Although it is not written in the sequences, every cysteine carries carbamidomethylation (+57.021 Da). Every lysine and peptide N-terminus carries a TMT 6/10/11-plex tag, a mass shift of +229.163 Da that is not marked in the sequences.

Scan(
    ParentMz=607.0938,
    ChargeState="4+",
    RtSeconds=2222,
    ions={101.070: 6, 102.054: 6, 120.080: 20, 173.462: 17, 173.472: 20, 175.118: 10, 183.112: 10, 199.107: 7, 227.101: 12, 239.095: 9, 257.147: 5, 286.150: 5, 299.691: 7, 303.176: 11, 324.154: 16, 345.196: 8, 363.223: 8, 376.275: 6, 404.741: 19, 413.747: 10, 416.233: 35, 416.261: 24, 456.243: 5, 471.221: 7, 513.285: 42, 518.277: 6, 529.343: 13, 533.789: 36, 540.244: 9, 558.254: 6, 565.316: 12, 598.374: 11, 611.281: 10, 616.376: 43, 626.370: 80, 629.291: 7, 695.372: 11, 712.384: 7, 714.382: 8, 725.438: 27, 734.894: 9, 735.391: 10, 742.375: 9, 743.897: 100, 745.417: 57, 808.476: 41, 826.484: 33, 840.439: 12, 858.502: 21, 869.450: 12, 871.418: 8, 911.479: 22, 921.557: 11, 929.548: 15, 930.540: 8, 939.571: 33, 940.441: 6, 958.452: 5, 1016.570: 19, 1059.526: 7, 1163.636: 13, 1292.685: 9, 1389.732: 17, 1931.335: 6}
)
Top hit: ADPIVTLPPEFSALESLLQR (prob. 99%)
Modifications: only the fixed ones
Elemental formula: C108[13C]4H182N25[15N]O33
Theoretical neutral mass: 2424.3467 Da
Share of listed intensity explained: 70%
Bond coverage: 17 of 19
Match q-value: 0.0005
Protein: Indoleamine 2,3-dioxygenase-like protein (CTHT_0051700, G0SDG5)
Observed mass: 2424.346 Da
Residues the ladder does not order: A1-D2, S12-A13
Peak labels: 175.118 y1; 303.176 y2; 416.261 y3; 529.343 y4; 616.376 y5; 745.417 y6; 858.502 y7; 1016.570 y9; 1163.636 y10; 1292.685 y11; 1389.732 y12; 695.372 y12++; 743.897 y13++; 416.233 b2; 513.285 b3; 626.370 b4; 725.438 b5; 826.484 b6; 939.571 b7; 286.150 y2-NH3; 734.894 y13-H2O++; 808.476 b6-H2O; 921.557 b7-H2O; 598.374 a4; 199.107 internal-PE-CO; 227.101 internal-PE; 324.154 internal-PPE; 471.221 internal-PPEF; 558.254 internal-PPEFS; 629.291 internal-PPEFSA; 101.070 imm(Q); 102.054 imm(E); 120.080 imm(F); 735.391 y13-H2O++ isotope

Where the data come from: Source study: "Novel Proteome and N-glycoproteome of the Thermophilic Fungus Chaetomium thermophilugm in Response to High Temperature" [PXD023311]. Species of origin: Thermochaetoides thermophila. The study asks how the thermophilic fungus Chaetomium thermophilum adapts to high temperature. Mycelia grown for 3 days at the minimum, optimum and maximum growth temperatures (30, 50 and 55 °C) were compared by TMT-labelled quantitative proteomics and HILIC-enriched N-glycoproteomics. The enzyme used for digestion was trypsin. MS instrument: Q Exactive Plus | fragmentation: HCD.